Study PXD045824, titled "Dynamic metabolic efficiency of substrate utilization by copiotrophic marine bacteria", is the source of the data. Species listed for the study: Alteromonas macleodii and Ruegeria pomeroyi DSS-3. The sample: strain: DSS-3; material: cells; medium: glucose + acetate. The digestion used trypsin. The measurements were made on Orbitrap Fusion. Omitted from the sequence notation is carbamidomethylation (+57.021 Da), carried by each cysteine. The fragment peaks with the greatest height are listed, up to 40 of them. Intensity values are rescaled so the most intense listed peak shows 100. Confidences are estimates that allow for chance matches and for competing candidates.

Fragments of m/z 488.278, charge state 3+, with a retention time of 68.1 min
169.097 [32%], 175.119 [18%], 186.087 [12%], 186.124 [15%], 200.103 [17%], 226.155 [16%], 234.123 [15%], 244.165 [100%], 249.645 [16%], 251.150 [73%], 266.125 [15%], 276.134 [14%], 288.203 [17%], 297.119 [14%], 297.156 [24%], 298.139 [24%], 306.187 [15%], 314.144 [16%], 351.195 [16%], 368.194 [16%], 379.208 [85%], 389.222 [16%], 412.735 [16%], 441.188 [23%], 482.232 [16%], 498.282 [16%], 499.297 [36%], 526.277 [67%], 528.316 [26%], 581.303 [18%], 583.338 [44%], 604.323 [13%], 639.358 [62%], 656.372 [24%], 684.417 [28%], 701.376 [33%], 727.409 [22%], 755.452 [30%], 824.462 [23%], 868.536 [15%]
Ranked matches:
* LHQFLPAQANVPK, probability 99%
Elemental formula: C68H107N19O17
Matched intensity: 65%
Bonds covered: 8 of 12
Ion assignments:
169.097 [32%] (internal PA), 175.119 [18%] (n/a), 186.087 [12%] (internal AN), 186.124 [15%] (n/a), 200.103 [17%] (internal AQ), 226.155 [16%] (y(2)-18), 234.123 [15%] (n/a), 244.165 [100%] (y(2)), 249.645 [16%] (n/a), 251.150 [73%] (b(2)), 266.125 [15%] (internal HQ), 276.134 [14%] (internal QF), 288.203 [17%] (n/a), 297.119 [14%] (n/a), 297.156 [24%] (internal PAQ), 298.139 [24%] (n/a), 306.187 [15%] (n/a), 314.144 [16%] (internal QAN), 351.195 [16%] (n/a), 368.194 [16%] (internal PAQA), 379.208 [85%] (b(3)), 389.222 [16%] (n/a), 412.735 [16%] (y(8)^2), 441.188 [23%] (n/a), 482.232 [16%] (internal PAQAN), 498.282 [16%] (a(4)), 499.297 [36%] (n/a), 526.277 [67%] (b(4)), 528.316 [26%] (y(5)), 581.303 [18%] (internal PAQANV), 583.338 [44%] (n/a), 604.323 [13%] (n/a), 639.358 [62%] (b(5)), 656.372 [24%] (y(6)), 684.417 [28%] (n/a), 701.376 [33%] (n/a), 727.409 [22%] (y(7)), 755.452 [30%] (n/a), 824.462 [23%] (y(8)), 868.536 [15%] (n/a)